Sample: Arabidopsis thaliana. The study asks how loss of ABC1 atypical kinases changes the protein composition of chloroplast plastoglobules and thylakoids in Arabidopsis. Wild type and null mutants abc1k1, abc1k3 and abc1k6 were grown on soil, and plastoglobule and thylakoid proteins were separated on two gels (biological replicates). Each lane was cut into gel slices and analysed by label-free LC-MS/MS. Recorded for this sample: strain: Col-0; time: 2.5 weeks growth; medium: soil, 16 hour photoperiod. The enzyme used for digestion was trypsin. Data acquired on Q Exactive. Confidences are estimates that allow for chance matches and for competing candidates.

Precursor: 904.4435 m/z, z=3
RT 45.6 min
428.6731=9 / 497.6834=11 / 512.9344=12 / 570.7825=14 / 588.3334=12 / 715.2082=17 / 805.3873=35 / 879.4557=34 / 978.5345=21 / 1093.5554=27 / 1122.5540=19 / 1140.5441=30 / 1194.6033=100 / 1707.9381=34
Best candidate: ETLGVDDPAEIMFVTDVYQEAVAAK
How sure: 90%
Other possibilities: n/a
Mods: none; Elemental formula: C120H187N27O42S; Calculated monoisotopic mass: 2710.3048 Da; Error: +1.4 ppm; Bond coverage: 6 of 24; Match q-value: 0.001; Neutral mass: 2710.309 Da; Order not fixed by the main ion series: E1-I11, M12-V14, Y18-Q19, E20-K25
Annotated peaks: 588.3334 -> y6, 879.4557 -> y8, 978.5345 -> y9, 1093.5554 -> y10, 1140.5441 -> b11, 1194.6033 -> y11